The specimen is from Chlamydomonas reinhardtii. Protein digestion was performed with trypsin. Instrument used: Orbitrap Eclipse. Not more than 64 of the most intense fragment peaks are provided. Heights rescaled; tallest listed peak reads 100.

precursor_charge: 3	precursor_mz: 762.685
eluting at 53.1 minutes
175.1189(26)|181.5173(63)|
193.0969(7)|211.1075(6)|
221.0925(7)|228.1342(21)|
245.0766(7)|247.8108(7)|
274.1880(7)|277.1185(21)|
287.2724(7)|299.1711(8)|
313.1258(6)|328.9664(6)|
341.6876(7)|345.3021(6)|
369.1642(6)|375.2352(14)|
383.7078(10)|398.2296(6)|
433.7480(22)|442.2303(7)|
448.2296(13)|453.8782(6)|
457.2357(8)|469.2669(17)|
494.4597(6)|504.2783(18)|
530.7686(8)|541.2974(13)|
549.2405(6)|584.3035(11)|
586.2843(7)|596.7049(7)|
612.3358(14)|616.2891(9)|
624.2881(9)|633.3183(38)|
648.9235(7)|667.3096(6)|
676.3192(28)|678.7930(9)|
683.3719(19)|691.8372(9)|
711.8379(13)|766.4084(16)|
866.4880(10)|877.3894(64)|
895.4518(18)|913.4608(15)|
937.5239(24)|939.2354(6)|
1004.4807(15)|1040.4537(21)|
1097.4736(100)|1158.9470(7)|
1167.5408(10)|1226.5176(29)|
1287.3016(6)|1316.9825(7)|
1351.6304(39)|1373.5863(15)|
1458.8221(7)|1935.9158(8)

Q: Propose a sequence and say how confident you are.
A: VQAELAATEFEGYDEEETVR (very high)

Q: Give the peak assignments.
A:
175.1189	y1
274.1880	y2
375.2352	y3
504.2783	y4
633.3183	y5
877.3894	y7
1040.4537	y8
1097.4736	y9
549.2405	y9 2+
1226.5176	y10
1373.5863	y11
228.1342	b2
299.1711	b3
541.2974	b5
612.3358	b6
683.3719	b7
913.4608	b9
616.2891	y5-NH3
211.1075	b2-NH3
766.4084	b8-H2O
895.4518	b9-H2O
193.0969	int(GY-CO)
221.0925	int(GY)
245.0766	int(DE)
277.1185	int(EF)
442.2303	int(QAEL)
Probably co-isolated: SRPPPFIAAPSYEELC[Carbamidomethyl]GQIR (3+, m/z 763.39): b8 866.4880, b9 937.5239, y8 1004.4807, y9 1167.5408, y11 1351.6304